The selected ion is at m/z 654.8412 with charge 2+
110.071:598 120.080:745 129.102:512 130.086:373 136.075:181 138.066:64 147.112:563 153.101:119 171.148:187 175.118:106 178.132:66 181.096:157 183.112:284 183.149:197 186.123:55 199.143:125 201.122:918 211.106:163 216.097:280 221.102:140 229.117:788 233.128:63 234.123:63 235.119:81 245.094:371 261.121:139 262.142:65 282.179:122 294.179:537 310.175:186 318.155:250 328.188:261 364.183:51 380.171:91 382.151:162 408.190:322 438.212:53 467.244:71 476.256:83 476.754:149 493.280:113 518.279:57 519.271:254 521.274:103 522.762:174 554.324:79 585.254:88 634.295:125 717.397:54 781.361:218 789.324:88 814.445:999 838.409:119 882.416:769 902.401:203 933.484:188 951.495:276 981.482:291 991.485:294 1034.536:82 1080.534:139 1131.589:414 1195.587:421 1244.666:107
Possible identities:
  LPM[Oxidation]HPYFIFK (99%)
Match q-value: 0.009
Measured neutral mass: 1307.668 Da
Order taken from the database: P2-M3, F7-I8
Annotation: 110.07 (imm. H), 120.08 (imm. F), 129.10 (y1-H2O), 130.09 (y1-NH3), 136.08 (imm. Y), 147.11 (y1), 183.15 (a2), 294.18 (y2), 382.15 (internal PM[Oxidation]H), 408.19 (internal PYF), 476.26 (y7++), 521.27 (internal PYFI), 554.32 (y4), 717.40 (y5), 814.45 (y6), 951.50 (y7), 1034.54 (y8-CH4SO), 1131.59 (y9-CH4SO), 1195.59 (y9)

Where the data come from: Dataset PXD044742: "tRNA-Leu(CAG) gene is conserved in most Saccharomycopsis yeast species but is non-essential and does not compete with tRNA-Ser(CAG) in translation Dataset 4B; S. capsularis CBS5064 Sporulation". Sample species: Saccharomycopsis capsularis. Conditions of this sample: strain: CBS 5064; material: cells; treatment: sporulation conditions; medium: YM agar; time: 24 days at 25 °C. The digesting enzyme was trypsin. Instrument for these spectra: Q Exactive. The software merged each recognised isotope cluster into one peak at charge 1.